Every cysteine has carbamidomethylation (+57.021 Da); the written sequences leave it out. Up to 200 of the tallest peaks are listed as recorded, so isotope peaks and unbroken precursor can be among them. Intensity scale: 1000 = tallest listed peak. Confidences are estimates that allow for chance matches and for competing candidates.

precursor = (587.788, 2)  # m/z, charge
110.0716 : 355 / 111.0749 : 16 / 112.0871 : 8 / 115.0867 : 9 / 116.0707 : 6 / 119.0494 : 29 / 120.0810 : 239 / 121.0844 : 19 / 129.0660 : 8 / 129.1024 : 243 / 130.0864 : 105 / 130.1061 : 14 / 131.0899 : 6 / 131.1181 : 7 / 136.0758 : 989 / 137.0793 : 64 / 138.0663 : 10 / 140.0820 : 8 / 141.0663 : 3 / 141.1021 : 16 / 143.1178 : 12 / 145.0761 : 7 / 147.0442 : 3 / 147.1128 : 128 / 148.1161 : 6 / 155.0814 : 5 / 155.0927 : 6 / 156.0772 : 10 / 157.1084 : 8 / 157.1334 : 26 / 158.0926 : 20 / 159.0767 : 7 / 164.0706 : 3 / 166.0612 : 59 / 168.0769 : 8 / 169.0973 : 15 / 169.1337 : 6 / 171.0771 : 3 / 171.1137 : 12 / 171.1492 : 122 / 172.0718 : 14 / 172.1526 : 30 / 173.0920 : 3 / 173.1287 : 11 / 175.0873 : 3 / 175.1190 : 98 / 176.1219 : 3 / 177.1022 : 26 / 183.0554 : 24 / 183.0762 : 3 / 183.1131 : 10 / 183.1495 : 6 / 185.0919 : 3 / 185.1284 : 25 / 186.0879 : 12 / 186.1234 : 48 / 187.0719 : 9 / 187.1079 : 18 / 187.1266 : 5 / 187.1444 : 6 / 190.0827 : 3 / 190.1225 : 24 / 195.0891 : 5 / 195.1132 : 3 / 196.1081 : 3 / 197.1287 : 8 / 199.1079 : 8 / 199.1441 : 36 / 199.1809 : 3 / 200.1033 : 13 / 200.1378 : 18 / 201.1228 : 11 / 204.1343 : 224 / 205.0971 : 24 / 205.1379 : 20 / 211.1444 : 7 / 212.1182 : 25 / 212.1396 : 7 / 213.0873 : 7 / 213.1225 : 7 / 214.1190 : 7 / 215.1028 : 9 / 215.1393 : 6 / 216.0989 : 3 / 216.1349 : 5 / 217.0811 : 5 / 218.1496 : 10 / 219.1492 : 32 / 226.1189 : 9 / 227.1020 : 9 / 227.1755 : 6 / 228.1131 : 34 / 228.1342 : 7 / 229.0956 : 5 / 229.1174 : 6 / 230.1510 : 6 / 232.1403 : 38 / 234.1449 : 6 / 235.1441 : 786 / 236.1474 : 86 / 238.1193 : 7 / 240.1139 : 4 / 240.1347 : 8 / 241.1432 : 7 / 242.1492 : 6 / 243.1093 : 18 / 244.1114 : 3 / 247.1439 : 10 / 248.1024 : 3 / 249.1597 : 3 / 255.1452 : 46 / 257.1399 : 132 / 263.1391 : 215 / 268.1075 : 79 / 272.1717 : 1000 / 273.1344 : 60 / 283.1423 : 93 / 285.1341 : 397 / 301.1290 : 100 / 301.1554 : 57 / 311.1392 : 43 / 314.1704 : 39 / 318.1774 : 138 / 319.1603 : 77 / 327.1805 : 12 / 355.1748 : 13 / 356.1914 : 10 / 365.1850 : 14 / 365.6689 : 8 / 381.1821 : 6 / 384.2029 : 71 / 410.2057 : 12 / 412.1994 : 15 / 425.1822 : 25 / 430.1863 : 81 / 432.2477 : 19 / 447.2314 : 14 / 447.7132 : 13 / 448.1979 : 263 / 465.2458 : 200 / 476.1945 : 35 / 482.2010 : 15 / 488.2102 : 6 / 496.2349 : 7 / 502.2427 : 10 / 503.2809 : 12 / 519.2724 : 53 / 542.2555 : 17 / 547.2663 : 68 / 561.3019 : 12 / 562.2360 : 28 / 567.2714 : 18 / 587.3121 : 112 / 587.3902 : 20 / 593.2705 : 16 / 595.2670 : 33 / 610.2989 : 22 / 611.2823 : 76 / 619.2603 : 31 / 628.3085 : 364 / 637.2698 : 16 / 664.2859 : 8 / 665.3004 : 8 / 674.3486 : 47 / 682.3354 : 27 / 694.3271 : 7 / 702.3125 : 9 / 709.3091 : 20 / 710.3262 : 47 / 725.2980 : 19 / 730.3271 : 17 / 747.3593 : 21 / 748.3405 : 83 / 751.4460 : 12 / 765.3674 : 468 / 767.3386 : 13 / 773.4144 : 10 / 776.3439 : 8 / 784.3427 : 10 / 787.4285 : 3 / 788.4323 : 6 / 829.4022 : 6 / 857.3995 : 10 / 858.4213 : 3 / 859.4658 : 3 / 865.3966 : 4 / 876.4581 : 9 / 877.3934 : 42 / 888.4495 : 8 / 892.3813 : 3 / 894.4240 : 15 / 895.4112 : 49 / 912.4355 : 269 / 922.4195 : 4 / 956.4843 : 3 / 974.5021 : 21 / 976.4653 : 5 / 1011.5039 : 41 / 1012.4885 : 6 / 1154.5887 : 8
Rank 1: YVFHYFNGK
Assignment confidence: 99%
Mods: none; Explained intensity: 67%; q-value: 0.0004; Neutral mass: 1173.561 Da; Order not shown by the fragments: none
Interpreted peaks: 147.11 is y1, 204.13 is y2, 318.18 is y3, 465.25 is y4, 628.31 is y5, 765.37 is y6, 912.44 is y7, 1011.50 is y8, 263.14 is b2, 410.21 is b3, 547.27 is b4, 710.33 is b5, 857.40 is b6, 129.10 is y1-H2O, 130.09 is y1-NH3, 186.12 is y2-H2O, 187.11 is y2-NH3, 447.23 is y4-H2O, 611.28 is y5-NH3, 748.34 is y6-NH3, 895.41 is y7-NH3, 235.14 is a2, 519.27 is a4, 682.34 is a5, 829.40 is a6, 172.07 is internal NG, 219.15 is internal VF-CO, 247.14 is internal VF, 257.14 is internal FH-CO, 273.13 is internal HY-CO, 283.14 is internal YF-CO, 285.13 is internal FH, 301.13 is internal HY, 311.14 is internal YF, 384.20 is internal VFH, 425.18 is internal YFN, 448.20 is internal FHY, 482.20 is internal YFNG, 595.27 is internal FHYF, 110.07 is immonium H, 120.08 is immonium F, 136.08 is immonium Y, 111.07 is immonium H 13C, 121.08 is immonium F 13C, 130.11 is y1-H2O 13C, 131.09 is y1-NH3 13C, 137.08 is immonium Y 13C, 148.12 is y1 13C, 187.13 is y2-H2O 13C, 205.14 is y2 13C, 236.15 is a2 13C

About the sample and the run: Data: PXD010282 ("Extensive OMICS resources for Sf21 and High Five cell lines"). Species in the dataset: Spodoptera frugiperda and Trichoplusia ni. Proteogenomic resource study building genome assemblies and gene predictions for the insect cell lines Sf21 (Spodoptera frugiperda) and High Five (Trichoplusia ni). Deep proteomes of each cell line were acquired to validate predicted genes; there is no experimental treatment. Experimental condition: strain: Sf21; material: cells; extract: tryptic peptides, high pH reversed-phase prefractionated; method: MaxQuant Andromeda peak list, HCD FTMS. Enzyme used for proteolysis: trypsin. The peak lists were processed by MaxQuant, which moves fragments of known charge to their 1+ m/z.